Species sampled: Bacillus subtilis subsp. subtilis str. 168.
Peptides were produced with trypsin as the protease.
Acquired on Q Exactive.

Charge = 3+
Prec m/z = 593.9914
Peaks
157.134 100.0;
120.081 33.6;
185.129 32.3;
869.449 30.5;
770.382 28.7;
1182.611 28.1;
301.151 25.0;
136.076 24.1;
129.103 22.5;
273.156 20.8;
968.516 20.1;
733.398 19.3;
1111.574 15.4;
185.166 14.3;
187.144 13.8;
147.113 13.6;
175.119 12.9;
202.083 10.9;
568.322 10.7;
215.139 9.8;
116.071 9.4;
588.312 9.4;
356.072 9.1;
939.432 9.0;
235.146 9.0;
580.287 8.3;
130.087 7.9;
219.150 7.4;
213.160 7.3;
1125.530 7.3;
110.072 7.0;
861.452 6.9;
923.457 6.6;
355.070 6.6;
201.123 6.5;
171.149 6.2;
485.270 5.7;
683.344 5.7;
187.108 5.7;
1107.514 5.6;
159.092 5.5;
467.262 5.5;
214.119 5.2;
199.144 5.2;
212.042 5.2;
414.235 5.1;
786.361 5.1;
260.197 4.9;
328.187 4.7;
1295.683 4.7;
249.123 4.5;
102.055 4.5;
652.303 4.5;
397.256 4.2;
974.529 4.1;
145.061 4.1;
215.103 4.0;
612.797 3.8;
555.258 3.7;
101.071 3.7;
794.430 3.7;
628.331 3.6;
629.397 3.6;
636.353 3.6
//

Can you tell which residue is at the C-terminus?
Lysine (K)

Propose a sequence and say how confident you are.
1) ALSGGVIAE(me)VVSDGNHLK (fairly high)

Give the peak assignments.
157.13 -> a2, 185.13 -> b2, 869.45 -> y8, 770.38 -> y7, 1182.61 -> y11, 301.15 -> int. SGGV, 129.10 -> y1-H2O, 968.52 -> y9, 1111.57 -> y10, 185.17 -> int. VI-CO, 147.11 -> y1, 202.08 -> int. SGG, 568.32 -> y5, 588.31 -> prec-NH3³⁺, 130.09 -> y1-NH3, 213.16 -> int. VI, 110.07 -> immonium H, 201.12 -> int. LS, 171.15 -> int. VV-CO, 485.27 -> b6, 683.34 -> y6, 187.11 -> int. VS, 467.26 -> b6-H2O, 214.12 -> int. GGV, 199.14 -> int. VV, 260.20 -> y2, 328.19 -> int. IAE(me), 1295.68 -> y12, 397.26 -> y3, 145.06 -> int. SG, 215.10 -> int. AE(me)

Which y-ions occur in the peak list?
y1, y2, y3, y5, y6, y7, y8, y9, y10, y11 and y12.

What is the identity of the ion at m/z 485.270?
The peak at m/z 485.270 is the ion b6, which here means the first 6 residues (ALSGGV), charge 1+.